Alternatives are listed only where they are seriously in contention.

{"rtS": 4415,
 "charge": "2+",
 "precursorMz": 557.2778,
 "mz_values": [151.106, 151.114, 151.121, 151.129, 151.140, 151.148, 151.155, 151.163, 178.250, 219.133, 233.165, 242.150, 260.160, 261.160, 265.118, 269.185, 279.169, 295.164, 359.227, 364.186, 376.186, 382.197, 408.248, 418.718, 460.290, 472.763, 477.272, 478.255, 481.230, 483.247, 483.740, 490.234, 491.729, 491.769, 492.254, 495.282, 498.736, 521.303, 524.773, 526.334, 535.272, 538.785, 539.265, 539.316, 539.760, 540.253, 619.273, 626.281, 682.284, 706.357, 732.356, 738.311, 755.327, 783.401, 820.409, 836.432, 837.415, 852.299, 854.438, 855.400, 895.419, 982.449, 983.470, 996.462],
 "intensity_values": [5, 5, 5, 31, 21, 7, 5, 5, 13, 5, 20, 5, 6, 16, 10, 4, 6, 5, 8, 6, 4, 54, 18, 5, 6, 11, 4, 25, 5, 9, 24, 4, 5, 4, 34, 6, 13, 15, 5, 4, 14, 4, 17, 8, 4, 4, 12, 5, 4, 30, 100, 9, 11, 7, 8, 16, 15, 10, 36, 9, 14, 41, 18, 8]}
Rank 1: FQVDEIYTV - low; or KM[Oxidation]DEVLYSI - very low
The fragments do not clearly separate these candidates.
Precursor neutral mass: 1112.541 Da
Peak labels, assuming the first: b6 732.356, y3 382.197, b7 895.419, b5 619.273, y7-H2O 820.409, b8 996.462, y3-H2O 364.186, y4 495.282, y2 219.133, b4 490.234, y4-H2O 477.272
Likely co-fragmented peptide: FLYSDEVQI/2 at m/z 557.28, with y2 260.160, b2 261.160, y3 359.227, b5 626.281, b6 755.327, b8 982.449

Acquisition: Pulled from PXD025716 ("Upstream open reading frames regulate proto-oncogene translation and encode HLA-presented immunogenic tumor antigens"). Organism(s): Homo sapiens. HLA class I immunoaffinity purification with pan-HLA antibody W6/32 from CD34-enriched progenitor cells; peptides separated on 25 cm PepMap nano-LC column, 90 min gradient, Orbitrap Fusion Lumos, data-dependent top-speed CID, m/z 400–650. Sample details: material: CD34-enriched hematopoietic progenitor cells from mobilized blood; clinical group: benign (no hematological malignancy); extract: HLA class I peptides (W6/32 immunoaffinity); method: nano-LC-MS/MS, Orbitrap Fusion Lumos, CID, positive. The analysis was done without digesting the sample with a protease. The peptide ions were fragmented by CID.